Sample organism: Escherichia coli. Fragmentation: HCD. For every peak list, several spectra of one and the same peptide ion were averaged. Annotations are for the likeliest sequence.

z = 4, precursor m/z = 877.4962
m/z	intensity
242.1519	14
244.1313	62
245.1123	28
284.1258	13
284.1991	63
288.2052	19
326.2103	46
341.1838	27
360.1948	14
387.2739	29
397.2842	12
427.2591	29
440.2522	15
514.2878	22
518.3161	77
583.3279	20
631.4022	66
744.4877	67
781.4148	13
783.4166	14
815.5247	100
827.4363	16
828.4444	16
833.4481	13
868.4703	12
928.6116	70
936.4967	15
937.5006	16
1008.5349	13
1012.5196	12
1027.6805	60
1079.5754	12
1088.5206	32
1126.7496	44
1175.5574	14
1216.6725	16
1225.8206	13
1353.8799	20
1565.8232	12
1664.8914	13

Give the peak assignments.
int. IGA at 242.1519 | b3 at 284.1991 | y2 at 288.2052 | y3 at 387.2739 | b4 at 397.2842 | y4 at 518.3161 | y5 at 631.4022 | y6 at 744.4877 | b13++ at 783.4166 | y7 at 815.5247 | b15++ at 868.4703 | y8 at 928.6116 | b18-NH3++ at 1012.5196 | y9 at 1027.6805 | y10 at 1126.7496 | b11 at 1216.6725 | y11 at 1225.8206 | y13 at 1353.8799 | b13 at 1565.8232 | b14 at 1664.8914

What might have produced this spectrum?
- GLLLSENGYLRWYVASMSIGAVVVLALLMVLR [0.99]